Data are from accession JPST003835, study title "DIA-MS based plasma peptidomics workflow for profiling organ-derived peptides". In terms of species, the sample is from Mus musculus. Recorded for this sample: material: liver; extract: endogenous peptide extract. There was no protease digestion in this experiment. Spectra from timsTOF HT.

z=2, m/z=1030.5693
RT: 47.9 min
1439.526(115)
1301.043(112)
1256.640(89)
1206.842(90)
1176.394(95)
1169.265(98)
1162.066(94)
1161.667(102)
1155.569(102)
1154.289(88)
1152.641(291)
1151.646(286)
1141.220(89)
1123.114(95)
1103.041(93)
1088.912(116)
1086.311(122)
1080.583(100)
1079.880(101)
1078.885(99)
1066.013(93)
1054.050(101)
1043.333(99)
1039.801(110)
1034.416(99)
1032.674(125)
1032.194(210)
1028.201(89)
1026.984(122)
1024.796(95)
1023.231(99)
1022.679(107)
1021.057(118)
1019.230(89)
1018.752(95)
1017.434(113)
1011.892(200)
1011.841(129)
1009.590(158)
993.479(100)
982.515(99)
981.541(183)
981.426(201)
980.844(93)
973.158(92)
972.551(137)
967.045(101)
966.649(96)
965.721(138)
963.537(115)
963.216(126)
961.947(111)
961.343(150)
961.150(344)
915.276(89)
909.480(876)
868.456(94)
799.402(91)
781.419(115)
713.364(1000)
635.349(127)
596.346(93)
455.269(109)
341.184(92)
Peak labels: 713.364: y8; 909.480: y10; 341.184: b4; 596.346: b7; 781.419: b9; 868.456: b10; 981.541: b11; 1151.646: b13; 963.537: b11-H2O; 1152.641: b13 M+1
Peptide candidates:
1) GSPVIAAANSLGIPVPAAAGAQQ, 90%
Modifications: none
Theoretical neutral mass: 2059.1062 Da
Precursor mass error: +8.7 ppm
Bond coverage: 7 of 22
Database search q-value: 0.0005
From protein: Casein kinase II subunit alpha (Csnk2a1, Q60737)
Order not fixed by the main ion series: G1-V4, I5-A7, A8-N9, G12-I13, P14-V15, P16-Q23